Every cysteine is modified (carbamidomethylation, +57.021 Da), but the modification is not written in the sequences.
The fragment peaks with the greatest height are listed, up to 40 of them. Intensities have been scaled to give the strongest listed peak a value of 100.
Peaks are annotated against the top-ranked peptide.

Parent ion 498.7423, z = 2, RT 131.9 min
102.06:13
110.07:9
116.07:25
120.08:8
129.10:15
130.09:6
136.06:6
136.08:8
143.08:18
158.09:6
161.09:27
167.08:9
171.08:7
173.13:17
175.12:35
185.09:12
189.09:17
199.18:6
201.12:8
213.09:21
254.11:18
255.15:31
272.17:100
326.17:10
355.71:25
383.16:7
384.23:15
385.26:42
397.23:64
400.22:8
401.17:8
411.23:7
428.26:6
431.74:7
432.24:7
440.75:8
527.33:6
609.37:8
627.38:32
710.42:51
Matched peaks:
m/z 175.12: y1 +R
m/z 272.17: y2 +P
m/z 385.26: y3 +L
m/z 627.38: y5 +EL
m/z 189.09: b2 +ST
m/z 158.09: y1-NH3
m/z 255.15: y2-NH3
m/z 609.37: y5-H2O
m/z 710.42: y6-H3PO4
m/z 355.71: y6-H3PO4++
m/z 171.08: b2-H2O
m/z 401.17: b4-H3PO4
m/z 161.09: a2
m/z 102.06: immonium E
Peptide candidates:
1. STT(ph)ELLPR, probability 0.99
Modified residues: phosphorylation on T3
Precursor mass error: +1.2 ppm
Cleavages seen: 5 of 7
Observed mass: 995.470 Da

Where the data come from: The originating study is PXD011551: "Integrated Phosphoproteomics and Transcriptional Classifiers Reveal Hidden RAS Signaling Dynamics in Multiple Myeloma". Source species: Homo sapiens. Recorded for this sample: health: multiple myeloma; strain: AMO-1; extract: phosphopeptide enrichment (Fe3+-IMAC). Proteolysis: trypsin. Mass spectrometer Q Exactive Plus, fragmentation HCD.